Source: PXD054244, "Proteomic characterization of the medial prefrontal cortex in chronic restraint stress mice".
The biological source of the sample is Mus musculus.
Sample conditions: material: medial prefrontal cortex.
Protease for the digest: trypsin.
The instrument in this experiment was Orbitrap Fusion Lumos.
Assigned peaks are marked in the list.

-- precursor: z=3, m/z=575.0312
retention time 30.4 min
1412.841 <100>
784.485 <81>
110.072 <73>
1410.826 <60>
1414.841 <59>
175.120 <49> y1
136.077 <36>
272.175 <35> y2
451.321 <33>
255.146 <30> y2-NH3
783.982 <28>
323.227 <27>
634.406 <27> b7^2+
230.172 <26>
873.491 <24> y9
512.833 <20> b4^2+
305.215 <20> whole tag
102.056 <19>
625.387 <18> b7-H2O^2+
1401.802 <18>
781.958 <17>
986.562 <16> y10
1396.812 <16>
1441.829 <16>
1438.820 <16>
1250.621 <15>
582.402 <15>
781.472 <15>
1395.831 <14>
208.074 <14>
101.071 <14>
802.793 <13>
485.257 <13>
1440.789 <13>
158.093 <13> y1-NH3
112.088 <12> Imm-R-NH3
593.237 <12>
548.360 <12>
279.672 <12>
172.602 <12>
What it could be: {"(tmtpro)-K(tmtpro)ISSVGSALPR": "firm"}
Precursor error: +4.0 ppm | Explained intensity: 25% | Bonds covered: 6 of 10 | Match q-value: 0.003 | Protein match: Type 2 phosphatidylinositol 4,5-bisphosphate 4-phosphatase (Pip4p2, Q9CZX7) | Position in protein: 179-189 | Precursor neutral mass: 1722.072 Da | Stretches of unproven order: V5-S7, A8-L9